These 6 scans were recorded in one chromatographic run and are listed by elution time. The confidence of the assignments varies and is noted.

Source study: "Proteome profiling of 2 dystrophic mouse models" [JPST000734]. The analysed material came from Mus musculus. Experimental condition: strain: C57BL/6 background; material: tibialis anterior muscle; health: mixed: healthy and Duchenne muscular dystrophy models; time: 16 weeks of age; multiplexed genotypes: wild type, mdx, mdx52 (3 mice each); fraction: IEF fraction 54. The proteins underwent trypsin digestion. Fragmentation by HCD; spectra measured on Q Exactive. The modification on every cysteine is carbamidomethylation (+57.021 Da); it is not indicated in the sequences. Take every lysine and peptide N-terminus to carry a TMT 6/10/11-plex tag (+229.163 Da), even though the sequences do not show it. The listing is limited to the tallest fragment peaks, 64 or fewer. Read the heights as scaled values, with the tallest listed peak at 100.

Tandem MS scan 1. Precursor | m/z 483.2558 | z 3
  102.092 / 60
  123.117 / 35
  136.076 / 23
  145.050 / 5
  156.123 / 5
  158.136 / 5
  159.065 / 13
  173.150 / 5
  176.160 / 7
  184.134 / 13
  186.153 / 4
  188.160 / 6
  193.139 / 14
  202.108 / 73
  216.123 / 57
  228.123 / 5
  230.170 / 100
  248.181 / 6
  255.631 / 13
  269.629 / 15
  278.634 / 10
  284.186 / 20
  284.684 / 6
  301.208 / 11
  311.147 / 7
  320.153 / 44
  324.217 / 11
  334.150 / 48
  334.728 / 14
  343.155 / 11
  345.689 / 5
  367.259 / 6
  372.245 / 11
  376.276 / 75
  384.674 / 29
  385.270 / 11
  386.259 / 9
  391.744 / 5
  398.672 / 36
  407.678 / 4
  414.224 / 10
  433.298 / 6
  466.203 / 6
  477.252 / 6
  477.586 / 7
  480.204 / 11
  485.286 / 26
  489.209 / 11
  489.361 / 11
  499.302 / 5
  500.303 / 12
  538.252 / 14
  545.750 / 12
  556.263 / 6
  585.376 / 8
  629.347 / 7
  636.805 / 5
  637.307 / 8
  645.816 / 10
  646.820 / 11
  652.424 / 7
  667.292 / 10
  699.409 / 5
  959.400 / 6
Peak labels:
- intact tag, 230.17
- y1, 376.28
- imm Y, 136.08
- b3, 500.30
- b1, 301.21
- b2, 372.25
- y2, 489.36
- b4, 667.29
- y3, 652.42
- precursor-H2O+++ M+1, 477.59
- precursor-H2O+++, 477.25
- b6, 959.40
Assignment: AAQEEYIK with a calcium ion in place of two protons (+37.947 Da) (unlocalised)
Assignment confidence: 90%

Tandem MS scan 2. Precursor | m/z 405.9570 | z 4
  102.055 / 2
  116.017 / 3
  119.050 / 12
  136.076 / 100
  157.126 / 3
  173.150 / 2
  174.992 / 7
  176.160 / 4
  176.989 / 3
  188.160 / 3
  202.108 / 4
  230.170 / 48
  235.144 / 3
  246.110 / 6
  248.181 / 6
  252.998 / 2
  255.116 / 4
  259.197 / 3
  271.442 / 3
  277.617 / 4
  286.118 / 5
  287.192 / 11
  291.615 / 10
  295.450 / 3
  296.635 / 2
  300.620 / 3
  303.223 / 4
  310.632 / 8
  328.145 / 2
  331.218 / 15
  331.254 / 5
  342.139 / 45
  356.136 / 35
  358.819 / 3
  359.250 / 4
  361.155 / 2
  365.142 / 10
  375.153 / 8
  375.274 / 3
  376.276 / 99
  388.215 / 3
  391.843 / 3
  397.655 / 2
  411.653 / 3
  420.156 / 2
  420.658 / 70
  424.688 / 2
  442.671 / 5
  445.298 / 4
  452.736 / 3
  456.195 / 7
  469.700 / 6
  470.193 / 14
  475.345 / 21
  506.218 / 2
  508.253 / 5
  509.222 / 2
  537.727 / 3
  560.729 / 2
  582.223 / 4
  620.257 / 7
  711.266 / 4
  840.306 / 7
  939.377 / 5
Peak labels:
- imm Y, 136.08
- y1, 376.28
- intact tag, 230.17
- y2, 475.35
- b1, 331.22
- y6-H2O++, 508.25
- y1-NH3, 359.25
- a1, 303.22
- y5++, 452.74
- imm E, 102.06
Assignment: TPCEEVYVK and a calcium ion in place of two protons (+37.947 Da), position not fixed by the fragments
Assignment confidence: 90%
From protein: Filamin-C (Flnc, Q8VHX6)

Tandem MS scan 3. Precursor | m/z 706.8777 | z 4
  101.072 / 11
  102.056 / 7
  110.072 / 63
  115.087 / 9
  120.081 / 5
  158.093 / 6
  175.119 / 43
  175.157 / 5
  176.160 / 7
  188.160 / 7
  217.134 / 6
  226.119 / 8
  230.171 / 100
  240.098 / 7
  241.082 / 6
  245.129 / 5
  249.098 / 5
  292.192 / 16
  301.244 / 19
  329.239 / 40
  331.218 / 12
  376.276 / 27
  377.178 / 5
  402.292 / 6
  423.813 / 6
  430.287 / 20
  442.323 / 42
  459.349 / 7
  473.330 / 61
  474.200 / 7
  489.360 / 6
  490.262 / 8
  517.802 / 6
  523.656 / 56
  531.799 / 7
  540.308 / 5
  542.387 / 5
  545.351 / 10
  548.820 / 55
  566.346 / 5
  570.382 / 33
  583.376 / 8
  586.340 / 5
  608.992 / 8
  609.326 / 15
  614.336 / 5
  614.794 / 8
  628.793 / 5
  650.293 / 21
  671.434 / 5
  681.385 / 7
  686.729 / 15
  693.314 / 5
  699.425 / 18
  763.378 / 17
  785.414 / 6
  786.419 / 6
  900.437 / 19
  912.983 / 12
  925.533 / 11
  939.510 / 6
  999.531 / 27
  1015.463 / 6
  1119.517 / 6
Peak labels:
- intact tag, 230.17
- imm H, 110.07
- y1, 175.12
- b2, 442.32
- b1, 329.24
- b3, 570.38
- b7, 999.53
- y5, 650.29
- y7, 900.44
- a1, 301.24
- b4, 699.43
- y6, 763.38
- y13+++ M+1, 609.33
- y13++, 912.98
- PQKVQD internal, 925.53
- imm Q, 101.07
- PQK internal, 583.38
- y13+++, 608.99
- y4, 490.26
- imm E, 102.06
- y1-NH3, 158.09
- y8, 1015.46
- y3, 377.18
- a4, 671.43
- a3, 542.39
Assignment: VIQEQGDPQKVQDHLCLSDR with an M+1 precursor
Assignment confidence: 99%
From protein: Pericentrin (Pcnt, P48725)
Residues the ladder does not order: Q5-D7, P8-Q12, S18-D19

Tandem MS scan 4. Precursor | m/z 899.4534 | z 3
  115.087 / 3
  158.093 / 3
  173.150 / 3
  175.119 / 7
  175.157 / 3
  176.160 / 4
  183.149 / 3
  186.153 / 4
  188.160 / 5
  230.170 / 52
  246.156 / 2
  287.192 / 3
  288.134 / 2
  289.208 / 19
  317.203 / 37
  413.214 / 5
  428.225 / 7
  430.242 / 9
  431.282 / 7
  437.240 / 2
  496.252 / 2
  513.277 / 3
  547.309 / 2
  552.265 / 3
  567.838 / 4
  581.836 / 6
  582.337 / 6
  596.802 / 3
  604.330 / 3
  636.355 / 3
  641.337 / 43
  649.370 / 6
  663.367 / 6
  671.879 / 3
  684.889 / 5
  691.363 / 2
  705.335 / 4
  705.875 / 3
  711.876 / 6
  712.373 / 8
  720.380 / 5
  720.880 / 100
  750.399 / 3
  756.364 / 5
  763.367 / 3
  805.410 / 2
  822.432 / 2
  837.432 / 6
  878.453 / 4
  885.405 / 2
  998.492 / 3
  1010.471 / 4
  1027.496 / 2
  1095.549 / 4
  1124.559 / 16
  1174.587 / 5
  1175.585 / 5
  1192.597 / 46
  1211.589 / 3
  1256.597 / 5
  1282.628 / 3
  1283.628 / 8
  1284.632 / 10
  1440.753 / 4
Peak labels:
- b8++, 720.88
- intact tag, 230.17
- y12-CH4SO, 1192.60
- y7-CH4SO, 641.34
- b1, 317.20
- a1, 289.21
- y4, 430.24
- b8-NH3++, 712.37
- y1, 175.12
- b6++ M+1, 582.34
- b7++, 663.37
- b6++, 581.84
- b8-H2O++, 711.88
- y12, 1256.60
- y8-CH4SO, 756.36
- y4-NH3, 413.21
- y7, 705.34
- y11-CH4SO, 1095.55
- b8, 1440.75
- PPLED internal, 552.27
- KYD internal, 636.36
- b3, 604.33
- y1-NH3, 158.09
- y5-CH4SO, 513.28
- NKYD internal, 750.40
- y10-CH4SO, 998.49
- PW(+3.99) internal, 288.13
- PPLE internal, 437.24
- y2, 246.16
- y9-CH4SO, 885.41
- b4, 691.36
- b5, 805.41
Assignment: SPW(+3.99)SNKYDPPLEDGAM(+15.99)PSAR
Assignment confidence: 85%
From protein: F-actin-capping protein subunit beta (Capzb, P47757)
Residues the ladder does not order: P2-W3, P9-D13, G14-M16, P17-S18

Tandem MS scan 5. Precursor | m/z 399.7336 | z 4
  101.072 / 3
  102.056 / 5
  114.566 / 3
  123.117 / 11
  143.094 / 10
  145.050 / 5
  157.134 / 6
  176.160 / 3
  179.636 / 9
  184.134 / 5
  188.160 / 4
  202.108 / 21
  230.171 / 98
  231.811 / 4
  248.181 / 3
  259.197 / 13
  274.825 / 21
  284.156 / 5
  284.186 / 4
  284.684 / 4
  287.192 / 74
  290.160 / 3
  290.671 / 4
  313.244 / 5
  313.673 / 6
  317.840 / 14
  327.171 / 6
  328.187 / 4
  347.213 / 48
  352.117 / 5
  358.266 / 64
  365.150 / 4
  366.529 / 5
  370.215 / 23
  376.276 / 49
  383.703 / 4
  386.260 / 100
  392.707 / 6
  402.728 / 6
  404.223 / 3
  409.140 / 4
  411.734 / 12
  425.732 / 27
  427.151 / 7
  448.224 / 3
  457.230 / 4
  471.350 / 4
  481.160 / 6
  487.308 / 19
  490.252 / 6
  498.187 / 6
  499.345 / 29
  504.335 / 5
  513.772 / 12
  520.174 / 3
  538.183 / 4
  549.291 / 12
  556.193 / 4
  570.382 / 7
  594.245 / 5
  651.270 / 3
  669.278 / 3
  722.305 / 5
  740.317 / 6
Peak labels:
- b2, 386.26
- intact tag, 230.17
- b1, 287.19
- a2, 358.27
- y1, 376.28
- b3, 499.35
- y2-NH3, 487.31
- a1, 259.20
- y7++, 549.29
- y6++, 513.77
- b4, 570.38
- y4++, 392.71
- ALEE(+37.95) internal, 481.16
- imm E, 102.06
- y2, 504.34
- y9++++, 328.19
- a3, 471.35
- E(+37.95)LQ internal, 409.14
- EE(+37.95)LQ internal, 538.18
- y5++, 457.23
- y4-H2O++, 383.70
- y5-H2O++, 448.22
- imm Q, 101.07
Assignment: GVLALEELQK + a calcium ion in place of two protons (+37.947 Da) (site open)
Assignment confidence: 90%
From protein: Chloride channel protein 1 (Clcn1, Q64347)

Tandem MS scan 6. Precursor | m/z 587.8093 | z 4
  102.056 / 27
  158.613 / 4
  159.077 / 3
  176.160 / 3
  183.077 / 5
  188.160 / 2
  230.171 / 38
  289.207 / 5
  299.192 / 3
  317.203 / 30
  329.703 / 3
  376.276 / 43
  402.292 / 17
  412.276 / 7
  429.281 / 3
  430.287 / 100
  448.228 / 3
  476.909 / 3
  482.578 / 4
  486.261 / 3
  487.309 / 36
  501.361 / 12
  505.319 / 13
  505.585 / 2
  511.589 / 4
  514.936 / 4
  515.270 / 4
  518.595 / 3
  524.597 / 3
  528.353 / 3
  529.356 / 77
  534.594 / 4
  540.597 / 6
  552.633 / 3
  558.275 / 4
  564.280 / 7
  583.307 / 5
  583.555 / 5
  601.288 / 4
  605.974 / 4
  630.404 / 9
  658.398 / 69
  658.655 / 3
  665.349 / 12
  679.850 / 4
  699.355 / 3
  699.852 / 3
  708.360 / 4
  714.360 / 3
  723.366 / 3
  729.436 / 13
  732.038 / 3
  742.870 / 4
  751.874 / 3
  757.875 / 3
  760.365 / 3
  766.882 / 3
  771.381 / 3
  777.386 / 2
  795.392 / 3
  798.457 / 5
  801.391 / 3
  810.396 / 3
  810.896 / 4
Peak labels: none made
Assignment: no reliable match